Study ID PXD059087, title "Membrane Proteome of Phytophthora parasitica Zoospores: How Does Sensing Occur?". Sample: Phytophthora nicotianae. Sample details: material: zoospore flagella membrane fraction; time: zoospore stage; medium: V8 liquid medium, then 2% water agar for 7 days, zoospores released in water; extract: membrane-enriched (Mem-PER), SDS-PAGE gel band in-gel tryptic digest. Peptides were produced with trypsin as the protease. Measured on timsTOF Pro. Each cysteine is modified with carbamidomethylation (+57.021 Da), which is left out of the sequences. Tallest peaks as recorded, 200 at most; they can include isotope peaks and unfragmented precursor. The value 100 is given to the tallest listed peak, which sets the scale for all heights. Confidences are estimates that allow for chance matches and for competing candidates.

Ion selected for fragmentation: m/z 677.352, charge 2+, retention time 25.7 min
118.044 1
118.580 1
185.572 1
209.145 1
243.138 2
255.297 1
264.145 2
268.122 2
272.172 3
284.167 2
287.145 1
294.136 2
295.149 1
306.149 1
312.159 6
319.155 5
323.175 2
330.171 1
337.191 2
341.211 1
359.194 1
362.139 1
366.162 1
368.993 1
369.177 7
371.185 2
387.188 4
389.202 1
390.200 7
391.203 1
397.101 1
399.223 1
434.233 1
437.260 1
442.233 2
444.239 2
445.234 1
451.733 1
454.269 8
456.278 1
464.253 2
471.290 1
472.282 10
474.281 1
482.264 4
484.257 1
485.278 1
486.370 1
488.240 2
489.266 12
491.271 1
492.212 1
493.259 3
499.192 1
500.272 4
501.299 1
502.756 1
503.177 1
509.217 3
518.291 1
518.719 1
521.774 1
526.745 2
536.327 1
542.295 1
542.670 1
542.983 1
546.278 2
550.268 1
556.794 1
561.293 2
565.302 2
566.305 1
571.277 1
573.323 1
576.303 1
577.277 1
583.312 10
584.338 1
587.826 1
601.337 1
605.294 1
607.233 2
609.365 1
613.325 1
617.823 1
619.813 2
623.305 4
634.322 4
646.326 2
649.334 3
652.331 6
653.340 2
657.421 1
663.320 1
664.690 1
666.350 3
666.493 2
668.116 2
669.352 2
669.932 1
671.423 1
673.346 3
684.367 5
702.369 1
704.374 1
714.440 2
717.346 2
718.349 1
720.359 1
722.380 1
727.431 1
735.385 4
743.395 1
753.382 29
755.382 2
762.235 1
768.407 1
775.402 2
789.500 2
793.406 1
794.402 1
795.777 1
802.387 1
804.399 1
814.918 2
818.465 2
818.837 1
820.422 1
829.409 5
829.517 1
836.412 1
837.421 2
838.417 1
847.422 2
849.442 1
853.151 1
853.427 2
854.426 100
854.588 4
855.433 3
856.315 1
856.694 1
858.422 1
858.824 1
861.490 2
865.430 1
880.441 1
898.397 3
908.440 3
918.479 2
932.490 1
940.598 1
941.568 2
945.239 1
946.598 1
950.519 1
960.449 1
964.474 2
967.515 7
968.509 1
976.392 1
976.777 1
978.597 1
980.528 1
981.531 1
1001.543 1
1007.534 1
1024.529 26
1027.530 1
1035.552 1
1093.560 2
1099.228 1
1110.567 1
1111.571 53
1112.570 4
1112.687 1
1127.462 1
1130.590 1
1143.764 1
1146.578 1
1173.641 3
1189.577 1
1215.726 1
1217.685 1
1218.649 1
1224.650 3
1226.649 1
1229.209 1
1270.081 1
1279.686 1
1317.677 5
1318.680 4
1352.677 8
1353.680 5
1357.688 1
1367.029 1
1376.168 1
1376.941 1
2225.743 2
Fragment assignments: 319.155: y3; 390.200: y4; 489.266: y5; 652.331: y6; 753.382: y7; 854.426: y8; 967.515: y9; 484.257: y9 2+; 1024.529: y10; 1111.571: y11; 1224.650: y12; 243.138: b2; 330.171: b3; 387.188: b4; 500.272: b5; 702.369: b7; 865.430: b8; 1035.552: b10; 634.322: y6-H2O; 836.412: y8-H2O; 1093.560: y11-H2O; 312.159: b3-H2O; 369.177: b4-H2O; 482.264: b5-H2O; 583.312: b6-H2O; 684.367: b7-H2O; 847.422: b8-H2O; 1189.577: b12-H2O; 359.194: a4; 391.203: y4 M+1; 653.340: y6 M+1; 855.433: y8 M+1; 1112.570: y11 M+1
Proposed peptides: {"ELSGITTYVADGK": 0.99}
Modified residues: none | Theoretical neutral mass: 1352.6824 Da | Cleavages seen: 10 of 12 | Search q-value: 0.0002 | Observed mass: 1352.689 Da | Termini: one end was not made by the enzyme